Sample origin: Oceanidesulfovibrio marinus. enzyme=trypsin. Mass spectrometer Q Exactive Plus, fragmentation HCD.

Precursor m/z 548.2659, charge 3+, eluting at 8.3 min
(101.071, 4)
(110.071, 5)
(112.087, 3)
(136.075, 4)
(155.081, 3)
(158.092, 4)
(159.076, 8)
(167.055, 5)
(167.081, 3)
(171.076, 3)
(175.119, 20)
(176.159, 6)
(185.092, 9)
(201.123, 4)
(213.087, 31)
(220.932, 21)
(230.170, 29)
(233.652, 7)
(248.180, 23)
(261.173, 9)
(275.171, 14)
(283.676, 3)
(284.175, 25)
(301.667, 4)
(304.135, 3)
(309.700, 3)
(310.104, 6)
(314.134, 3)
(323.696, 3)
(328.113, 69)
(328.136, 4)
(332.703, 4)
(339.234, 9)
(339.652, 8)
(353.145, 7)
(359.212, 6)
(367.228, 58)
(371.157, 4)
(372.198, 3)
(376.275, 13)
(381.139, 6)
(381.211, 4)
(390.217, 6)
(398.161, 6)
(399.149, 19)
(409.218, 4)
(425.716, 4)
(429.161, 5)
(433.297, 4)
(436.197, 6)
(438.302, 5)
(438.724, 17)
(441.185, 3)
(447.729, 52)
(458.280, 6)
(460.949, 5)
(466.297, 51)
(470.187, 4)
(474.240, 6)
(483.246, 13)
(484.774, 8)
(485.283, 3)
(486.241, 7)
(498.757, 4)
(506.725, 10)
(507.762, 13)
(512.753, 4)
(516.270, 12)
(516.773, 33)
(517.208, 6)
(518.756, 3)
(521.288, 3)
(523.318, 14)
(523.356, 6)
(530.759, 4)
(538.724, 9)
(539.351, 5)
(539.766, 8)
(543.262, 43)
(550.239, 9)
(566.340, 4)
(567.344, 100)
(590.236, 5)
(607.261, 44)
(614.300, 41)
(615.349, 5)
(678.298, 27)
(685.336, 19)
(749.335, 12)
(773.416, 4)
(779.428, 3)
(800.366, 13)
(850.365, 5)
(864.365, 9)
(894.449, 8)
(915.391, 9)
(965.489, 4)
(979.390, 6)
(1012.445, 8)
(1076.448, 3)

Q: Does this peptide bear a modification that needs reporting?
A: Yes. The peptide carries the following: a TMT 6/10/11-plex tag on the N-terminus and oxidation on M12.

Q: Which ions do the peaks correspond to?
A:
567.344	b3+
328.113	internal PDD
367.228	b1+
447.729	b6++
466.297	b2+
607.261	y5+
543.262	y5-CH4SO+
614.300	y6-CH4SO+
213.087	internal PD
230.170	cleaved tag
678.298	y6+
284.175	b3++
175.119	y1+
399.149	internal PDDA
685.336	y7-CH4SO+
438.724	b6-H2O++
275.171	b3-H2O++
483.246	b7++
800.366	y8-CH4SO+
749.335	y7+
506.725	y10-CH4SO++
550.239	y4+
864.365	y8+
538.724	y10++
185.092	internal PD-CO
915.391	y9-CH4SO+
339.234	a1+
1012.445	y10-CH4SO+
894.449	b6+
339.652	y6++
486.241	y4-CH4SO+
233.652	b2++
436.197	y3+
474.240	b7-H2O++
979.390	y9+
390.217	b5++
429.161	internal TPDD
539.351	a3+
590.236	y5-NH3+
110.071	Imm-H
438.302	a2+
965.489	b7+
381.211	b5-H2O++
158.092	y1-NH3+
332.703	b4++
470.187	internal PDDAA
201.123	internal VT
304.135	y5++
779.428	b5+
372.198	y3-CH4SO+
314.134	internal TPD
112.087	Imm-R-NH3
323.696	b4-H2O++
1076.448	y10+

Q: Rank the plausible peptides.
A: [+229.1629]-HVTPDDAAGNNM[+15.9949]R
Posterior probability: 99%

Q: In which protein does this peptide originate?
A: Transketolase (tkt, A0A6P1ZK50), residues 398 to 410.